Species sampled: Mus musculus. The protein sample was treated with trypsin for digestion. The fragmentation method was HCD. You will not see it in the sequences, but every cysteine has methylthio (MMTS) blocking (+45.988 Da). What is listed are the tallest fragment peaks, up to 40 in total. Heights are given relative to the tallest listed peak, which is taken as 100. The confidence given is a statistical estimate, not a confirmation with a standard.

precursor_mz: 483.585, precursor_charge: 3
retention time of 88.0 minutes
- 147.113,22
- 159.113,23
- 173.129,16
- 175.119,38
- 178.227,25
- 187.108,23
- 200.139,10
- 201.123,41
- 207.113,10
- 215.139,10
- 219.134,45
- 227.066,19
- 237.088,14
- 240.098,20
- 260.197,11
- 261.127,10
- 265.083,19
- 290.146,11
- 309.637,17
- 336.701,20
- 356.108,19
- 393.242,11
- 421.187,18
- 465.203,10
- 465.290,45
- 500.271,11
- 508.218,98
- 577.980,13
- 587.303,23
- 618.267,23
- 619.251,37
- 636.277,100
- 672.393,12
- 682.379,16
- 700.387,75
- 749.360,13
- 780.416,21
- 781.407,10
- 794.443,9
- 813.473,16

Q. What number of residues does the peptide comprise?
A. Residues: 12.

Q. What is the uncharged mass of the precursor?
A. From (m/z − 1.00728) × 3 we get 1447.733 Da.

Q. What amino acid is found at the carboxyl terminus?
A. Arginine (R)

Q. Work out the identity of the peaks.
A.
* 636.277 = y5
* 508.218 = y4
* 700.387 = b6
* 201.123 = b2
* 175.119 = y1
* 619.251 = y5-NH3
* 618.267 = y5-H2O
* 587.303 = b5
* 421.187 = y3
* 309.637 = y5-H2O^2
* 173.129 = a2
* 682.379 = b6-H2O
* 813.473 = b7
* 749.360 = y6
* 672.393 = a6
* 290.146 = y2
* 500.271 = internal KEEL

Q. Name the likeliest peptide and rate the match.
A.
1. LSKEELIQSMDR | 99%

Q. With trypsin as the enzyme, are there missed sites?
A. 1, after K3.

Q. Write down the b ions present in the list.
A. b2, b5, b6 and b7.

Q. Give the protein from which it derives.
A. Nuclear receptor corepressor 1 (Ncor1, Q60974), residues 176 to 187.